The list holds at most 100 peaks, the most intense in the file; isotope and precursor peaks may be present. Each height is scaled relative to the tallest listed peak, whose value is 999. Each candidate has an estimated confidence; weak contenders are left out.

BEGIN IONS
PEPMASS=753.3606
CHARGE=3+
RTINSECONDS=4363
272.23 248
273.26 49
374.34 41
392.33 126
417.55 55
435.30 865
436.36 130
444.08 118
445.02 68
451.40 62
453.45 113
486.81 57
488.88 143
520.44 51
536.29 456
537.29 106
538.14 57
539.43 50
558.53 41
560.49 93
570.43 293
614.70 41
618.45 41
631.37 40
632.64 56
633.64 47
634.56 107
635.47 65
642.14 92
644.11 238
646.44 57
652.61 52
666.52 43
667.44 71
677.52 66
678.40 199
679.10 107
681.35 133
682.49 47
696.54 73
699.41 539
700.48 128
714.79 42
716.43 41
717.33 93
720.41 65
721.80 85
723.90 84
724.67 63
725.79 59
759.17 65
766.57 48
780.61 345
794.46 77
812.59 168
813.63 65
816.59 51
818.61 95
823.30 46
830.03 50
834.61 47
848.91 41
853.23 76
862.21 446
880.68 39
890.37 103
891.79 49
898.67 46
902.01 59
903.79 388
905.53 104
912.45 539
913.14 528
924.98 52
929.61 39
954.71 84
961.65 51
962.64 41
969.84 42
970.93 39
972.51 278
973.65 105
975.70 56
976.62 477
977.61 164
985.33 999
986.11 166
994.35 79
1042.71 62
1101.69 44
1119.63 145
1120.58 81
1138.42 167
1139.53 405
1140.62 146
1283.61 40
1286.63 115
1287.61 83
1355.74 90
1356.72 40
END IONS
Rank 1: (+304.21)-SPEDTAAYFC(+57.02)IYTYPR
Confidence: firm
PTMs: an iTRAQ 8-plex tag on the N-terminus and carbamidomethylation on C10; Molecular formula: C96[13C]7H148N23[15N]O31S; Calculated monoisotopic mass: 2257.0668 Da; Explained intensity: 68%; Bond coverage: 13 of 15; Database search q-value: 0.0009; Protein match: sphingosine kinase (Sphk2, A6JB73); Measured neutral mass: 2257.060 Da; Order not shown by the fragments: P2-E3, D4-T5
Ions assigned:
| m/z | ion |
|---|---|
| 985.33 | b14-H2O++ |
| 435.30 | y3 |
| 912.45 | b13++ |
| 699.41 | y5 |
| 976.62 | b7 |
| 536.29 | y4 |
| 862.21 | b12++ |
| 1139.53 | b8 |
| 903.79 | b13-H2O++ |
| 780.61 | b11++ |
| 570.43 | b8++ |
| 972.51 | y7 |
| 272.23 | y2 |
| 644.11 | b9++ |
| 812.59 | y6 or y13-NH3++ |
| 977.61 | b7 isotope |
| 1140.62 | b8 isotope |
| 1119.63 | y8 |
| 488.88 | b7++ |
| 681.35 | y5-H2O |
| 436.36 | y3 isotope |
| 700.48 | y5 isotope |
| 392.33 | b1 |
| 1286.63 | b9 |
| 453.45 | b6++ |
| 537.29 | y4 isotope |
| 973.65 | y7 isotope |
| 905.53 | b6 |
| 560.49 | y8++ |
| 642.14 | y9++ |
| 723.90 | b10++ |
| 1287.61 | b9 isotope |
| 1120.58 | y8 isotope |
| 794.46 | y6-H2O |
| 677.52 | y10++ |
| 1042.71 | b15++ |
| 486.81 | y7++ |
| 682.49 | y5-H2O isotope |
| 834.61 | b5 |
| 618.45 | b3 |

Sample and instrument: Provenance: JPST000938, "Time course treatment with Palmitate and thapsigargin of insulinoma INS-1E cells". The specimen is from Rattus rattus. Recorded for this sample: material: INS-1E insulinoma cells; strain: INS-1E. Digestion protease: trypsin. The peptide ions were fragmented by CID; the mass spectrometer was LTQ Orbitrap Velos. Low-resolution MS/MS; allow 0.5 m/z on fragment masses.